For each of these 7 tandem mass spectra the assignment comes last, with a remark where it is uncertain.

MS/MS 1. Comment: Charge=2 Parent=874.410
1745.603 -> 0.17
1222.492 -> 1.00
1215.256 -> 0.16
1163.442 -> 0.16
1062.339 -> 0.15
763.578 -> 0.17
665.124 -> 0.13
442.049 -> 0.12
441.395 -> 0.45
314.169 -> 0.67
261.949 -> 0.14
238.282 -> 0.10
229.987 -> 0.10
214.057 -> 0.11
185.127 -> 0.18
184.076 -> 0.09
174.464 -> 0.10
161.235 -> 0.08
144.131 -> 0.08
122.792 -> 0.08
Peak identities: 1222.492 y10+, 185.127 b2+, 314.169 b3+
Top candidate: LAELVEEEEETEEAK (tentative, 60%)

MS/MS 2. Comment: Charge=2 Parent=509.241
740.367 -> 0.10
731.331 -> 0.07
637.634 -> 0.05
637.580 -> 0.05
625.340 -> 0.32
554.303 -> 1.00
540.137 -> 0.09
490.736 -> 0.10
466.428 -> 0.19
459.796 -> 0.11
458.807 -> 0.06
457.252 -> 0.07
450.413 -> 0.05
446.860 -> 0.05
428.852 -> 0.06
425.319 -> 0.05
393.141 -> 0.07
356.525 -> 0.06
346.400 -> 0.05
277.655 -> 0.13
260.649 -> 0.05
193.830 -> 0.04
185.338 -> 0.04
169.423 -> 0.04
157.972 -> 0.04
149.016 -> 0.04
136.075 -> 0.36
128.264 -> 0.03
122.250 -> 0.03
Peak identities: 457.252 y4+, 554.303 y5+, 277.655 y5++, 625.340 y6+, 740.367 y7+, 393.141 b4+, 136.075 imm(Y)
Top candidate: GGYDAPPQGR (good, 90%)
Formula: C43H64N14O15
Calculated mass: 1016.4676 Da
Intensity explained: 60%
Bond coverage: 4 of 9
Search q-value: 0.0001
Stretches of unproven order: G1-Y3, P7-R10

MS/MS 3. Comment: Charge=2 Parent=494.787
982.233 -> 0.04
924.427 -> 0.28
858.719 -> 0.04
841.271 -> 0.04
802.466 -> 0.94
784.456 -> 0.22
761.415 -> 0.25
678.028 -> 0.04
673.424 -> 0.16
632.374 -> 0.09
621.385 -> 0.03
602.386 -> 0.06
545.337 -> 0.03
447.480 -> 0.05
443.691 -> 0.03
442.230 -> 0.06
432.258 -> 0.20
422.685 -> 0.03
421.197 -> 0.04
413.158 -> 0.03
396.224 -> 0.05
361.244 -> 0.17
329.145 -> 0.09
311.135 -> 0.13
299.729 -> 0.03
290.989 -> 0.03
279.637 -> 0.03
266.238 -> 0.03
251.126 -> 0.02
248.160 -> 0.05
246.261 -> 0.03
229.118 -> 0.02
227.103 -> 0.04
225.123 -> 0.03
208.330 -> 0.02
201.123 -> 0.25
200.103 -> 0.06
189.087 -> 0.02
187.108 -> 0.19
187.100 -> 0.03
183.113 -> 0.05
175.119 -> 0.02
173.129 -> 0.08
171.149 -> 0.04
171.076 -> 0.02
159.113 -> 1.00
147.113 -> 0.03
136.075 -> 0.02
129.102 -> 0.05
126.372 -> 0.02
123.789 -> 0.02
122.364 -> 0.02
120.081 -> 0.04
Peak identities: 147.113 y1+, 248.160 y2+, 361.244 y3+, 602.386 y5+, 673.424 y6+, 802.466 y7+, 187.108 b2+, 129.102 y1-H2O+, 784.456 y7-H2O+, 159.113 a2+, 200.103 int(AQ), 201.123 int(VE-CO), 229.118 int(VE), 311.135 int(EAQ-H2O), 329.145 int(EAQ), 442.230 int(EAQI)
Top candidate: SVEAQILTK (firm, 99%)
Formula: C43H77N11O15
Calculated mass: 987.5601 Da
Intensity explained: 64%
Bond coverage: 6 of 8
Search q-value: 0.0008
Stretches of unproven order: S1-V2, Q5-I6

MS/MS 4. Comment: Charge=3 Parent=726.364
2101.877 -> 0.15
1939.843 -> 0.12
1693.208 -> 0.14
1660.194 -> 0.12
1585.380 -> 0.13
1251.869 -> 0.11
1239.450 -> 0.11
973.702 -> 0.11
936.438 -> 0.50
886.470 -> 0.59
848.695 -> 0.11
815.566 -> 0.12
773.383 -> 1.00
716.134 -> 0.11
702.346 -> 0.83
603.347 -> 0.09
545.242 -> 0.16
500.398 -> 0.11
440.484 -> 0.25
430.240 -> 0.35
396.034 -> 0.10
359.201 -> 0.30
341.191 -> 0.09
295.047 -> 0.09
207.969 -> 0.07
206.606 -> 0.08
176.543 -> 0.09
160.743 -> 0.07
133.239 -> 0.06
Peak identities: 359.201 y3+, 430.240 y4+, 702.346 y7+, 773.383 y8+, 886.470 y9+, 341.191 y3-H2O+
Top candidate: SNQSSTSLTNSALLASNAAPSR (tentative, 60%)

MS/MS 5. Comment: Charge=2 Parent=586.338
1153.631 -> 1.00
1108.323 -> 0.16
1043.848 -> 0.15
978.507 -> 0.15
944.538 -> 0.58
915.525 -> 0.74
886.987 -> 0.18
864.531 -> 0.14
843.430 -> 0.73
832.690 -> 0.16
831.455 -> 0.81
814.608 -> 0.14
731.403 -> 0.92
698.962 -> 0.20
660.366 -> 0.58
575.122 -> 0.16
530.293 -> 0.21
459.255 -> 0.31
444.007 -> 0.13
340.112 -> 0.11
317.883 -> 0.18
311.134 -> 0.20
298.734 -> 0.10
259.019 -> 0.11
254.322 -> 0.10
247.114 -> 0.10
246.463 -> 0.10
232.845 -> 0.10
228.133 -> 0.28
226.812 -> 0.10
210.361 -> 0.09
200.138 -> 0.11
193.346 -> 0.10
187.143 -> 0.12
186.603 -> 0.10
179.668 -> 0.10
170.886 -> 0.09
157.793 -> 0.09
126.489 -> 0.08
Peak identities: 459.255 y4+, 530.293 y5+, 831.455 y8+, 944.538 y9+, 228.133 b2+, 200.138 a2+
Top candidate: QVISTLAPSQK (good, 90%)
Formula: C51H90N14O17
Calculated mass: 1170.6608 Da
Intensity explained: 24%
Bond coverage: 4 of 10
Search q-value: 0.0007
Stretches of unproven order: Q1-V2, S4-L6, P8-K11

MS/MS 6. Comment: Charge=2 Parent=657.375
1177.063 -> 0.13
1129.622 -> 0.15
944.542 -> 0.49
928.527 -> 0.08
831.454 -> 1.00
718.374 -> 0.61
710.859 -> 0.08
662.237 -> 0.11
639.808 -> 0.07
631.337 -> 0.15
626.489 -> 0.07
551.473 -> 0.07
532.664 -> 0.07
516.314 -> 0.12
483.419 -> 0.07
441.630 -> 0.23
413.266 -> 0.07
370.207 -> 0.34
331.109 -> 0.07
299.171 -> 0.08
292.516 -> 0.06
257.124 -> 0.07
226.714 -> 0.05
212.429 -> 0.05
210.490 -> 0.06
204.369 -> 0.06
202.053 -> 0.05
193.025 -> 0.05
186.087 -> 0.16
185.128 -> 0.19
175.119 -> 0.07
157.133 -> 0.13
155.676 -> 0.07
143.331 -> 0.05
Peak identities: 175.119 y1+, 516.314 y4+, 631.337 y5+, 718.374 y6+, 831.454 y7+, 944.542 y8+, 1129.622 y10+, 185.128 b2+, 370.207 b4+, 157.133 a2+, 186.087 int(GQ), 257.124 int(AGQ), 299.171 int(GQL)
Top candidate: LAGQLLSDLIDR (firm, 99%)
Formula: C57H100N16O19
Calculated mass: 1312.7351 Da
Intensity explained: 69%
Bond coverage: 7 of 11
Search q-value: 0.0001
Stretches of unproven order: L1-A2, G3-Q4, L9-D11

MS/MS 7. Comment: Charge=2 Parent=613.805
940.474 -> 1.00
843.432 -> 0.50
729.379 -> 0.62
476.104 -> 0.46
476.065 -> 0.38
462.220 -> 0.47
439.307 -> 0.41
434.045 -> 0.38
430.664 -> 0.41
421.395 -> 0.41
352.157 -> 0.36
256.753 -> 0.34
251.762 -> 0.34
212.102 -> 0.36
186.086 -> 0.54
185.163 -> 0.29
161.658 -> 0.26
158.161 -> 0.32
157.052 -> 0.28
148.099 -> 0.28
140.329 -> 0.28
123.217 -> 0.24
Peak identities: 729.379 y7+, 843.432 y8+, 940.474 y9+, 186.086 b2+, 462.220 y9-NH3++
Top candidate: ANTPNPAAVEDK (good, 90%)
Formula: C51H83N15O20
Calculated mass: 1225.5939 Da
Intensity explained: 35%
Bond coverage: 4 of 11
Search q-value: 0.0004
Stretches of unproven order: A1-N2, P6-K12

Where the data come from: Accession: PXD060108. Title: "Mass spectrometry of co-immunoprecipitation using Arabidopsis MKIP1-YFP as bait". Source organism: Arabidopsis thaliana. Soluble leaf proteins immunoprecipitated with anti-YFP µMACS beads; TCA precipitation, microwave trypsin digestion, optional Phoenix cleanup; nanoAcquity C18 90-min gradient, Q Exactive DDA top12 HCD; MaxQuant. Proteolysis was carried out with trypsin. Acquisition was done on Q Exactive. Fragments with a clear isotope pattern were recalculated as singly charged ions.